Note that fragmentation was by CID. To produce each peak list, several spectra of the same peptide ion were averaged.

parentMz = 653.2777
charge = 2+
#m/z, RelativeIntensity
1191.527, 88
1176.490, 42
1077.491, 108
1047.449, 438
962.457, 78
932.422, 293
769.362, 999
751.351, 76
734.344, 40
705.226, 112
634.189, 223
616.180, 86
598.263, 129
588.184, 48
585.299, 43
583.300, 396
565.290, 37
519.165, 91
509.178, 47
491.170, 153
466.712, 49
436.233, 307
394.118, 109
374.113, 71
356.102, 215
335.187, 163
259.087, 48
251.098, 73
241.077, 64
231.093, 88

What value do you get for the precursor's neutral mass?
1304.541 Da. Working: subtract the proton mass 1.00728 from the m/z, then multiply by 2.

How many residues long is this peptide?
Its length is 11 residues.

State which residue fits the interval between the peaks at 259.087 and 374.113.
The peaks are 115.026 apart, matching aspartate (D) with residue mass 115.027.

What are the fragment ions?
769.362 [y7], 1047.449 [y9], 583.300 [y5], 436.233 [y4], 932.422 [y8], 634.189 [b5-H2O], 356.102 [b3-H2O], 335.187 [y3], 705.226 [b6-H2O], 394.118 [int(DYD)], 519.165 [b4-H2O], 231.093 [a2], 751.351 [y7-H2O], 374.113 [b3], 241.077 [b2-H2O], 466.712 [y8^2+], 259.087 [b2], 1176.490 [y10], 565.290 [y5-H2O]

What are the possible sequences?
1. EEDYDAFTSTK (confidence 99%)

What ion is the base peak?
The ion observed at m/z 769.362 is y7. It represents the last 7 residues (DAFTSTK), charge 1+.

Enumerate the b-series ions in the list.
b2 and b3.